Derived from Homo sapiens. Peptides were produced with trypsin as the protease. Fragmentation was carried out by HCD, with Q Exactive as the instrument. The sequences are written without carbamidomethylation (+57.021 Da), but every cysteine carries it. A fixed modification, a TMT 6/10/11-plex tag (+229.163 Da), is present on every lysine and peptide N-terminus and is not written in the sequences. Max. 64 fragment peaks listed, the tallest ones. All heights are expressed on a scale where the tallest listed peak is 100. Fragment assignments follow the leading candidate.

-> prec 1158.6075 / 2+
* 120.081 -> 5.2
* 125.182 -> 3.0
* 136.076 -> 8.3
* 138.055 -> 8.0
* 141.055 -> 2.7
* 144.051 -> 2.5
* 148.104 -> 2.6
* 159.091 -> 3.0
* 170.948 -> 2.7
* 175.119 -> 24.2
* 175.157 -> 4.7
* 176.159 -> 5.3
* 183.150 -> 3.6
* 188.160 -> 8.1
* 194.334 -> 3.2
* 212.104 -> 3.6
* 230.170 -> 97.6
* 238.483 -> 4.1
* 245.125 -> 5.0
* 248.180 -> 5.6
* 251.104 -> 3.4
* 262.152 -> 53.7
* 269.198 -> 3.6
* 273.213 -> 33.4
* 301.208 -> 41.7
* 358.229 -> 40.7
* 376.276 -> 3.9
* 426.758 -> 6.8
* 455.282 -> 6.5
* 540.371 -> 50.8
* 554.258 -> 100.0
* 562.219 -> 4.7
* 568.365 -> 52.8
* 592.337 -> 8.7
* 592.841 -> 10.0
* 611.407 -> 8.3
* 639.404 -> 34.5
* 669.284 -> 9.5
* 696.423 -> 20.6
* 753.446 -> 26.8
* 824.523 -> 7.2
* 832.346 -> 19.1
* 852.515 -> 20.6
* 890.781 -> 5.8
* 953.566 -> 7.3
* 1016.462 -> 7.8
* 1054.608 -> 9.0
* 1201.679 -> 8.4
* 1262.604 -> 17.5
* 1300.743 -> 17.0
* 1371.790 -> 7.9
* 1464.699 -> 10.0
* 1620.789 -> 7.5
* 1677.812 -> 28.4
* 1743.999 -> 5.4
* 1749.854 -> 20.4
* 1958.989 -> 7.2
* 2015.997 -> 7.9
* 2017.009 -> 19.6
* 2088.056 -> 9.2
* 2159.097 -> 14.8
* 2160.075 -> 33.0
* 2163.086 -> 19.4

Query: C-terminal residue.
Arginine, R.

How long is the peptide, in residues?
Residues: 20.

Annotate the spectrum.
y4 554.258; intact tag 230.170; y2 262.152; b4 568.365; a4 540.371; b1 301.208; b2 358.229; b5 639.404; a1 273.213; y15 1677.812; b7 753.446; y1 175.119; b6 696.423; b8 852.515; y6 832.346; y10 1262.604; b12 1300.743; y12 1464.699; y5 669.284; b10 1054.608; b11 1201.679; a5 611.407; imm. Y 136.076; b13 1371.790; y19 2015.997; y8 1016.462; y14 1620.789; b9 953.566; y18 1958.989; a8 824.523; b3 455.282; imm. F 120.081; y2-17 245.125

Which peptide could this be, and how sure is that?
AGPLAGGVTTFVALYDYESR (prob. 0.99)

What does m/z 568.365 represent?
The identity of the m/z 568.365 peak is b4: the first 4 residues (AGPL), charge 1+.

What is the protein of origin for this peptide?
Proto-oncogene tyrosine-protein kinase Src (SRC, P12931), residues 79 to 98.

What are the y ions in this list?
y1, y2, y4, y5, y6, y8, y10, y12, y14, y15, y18 and y19.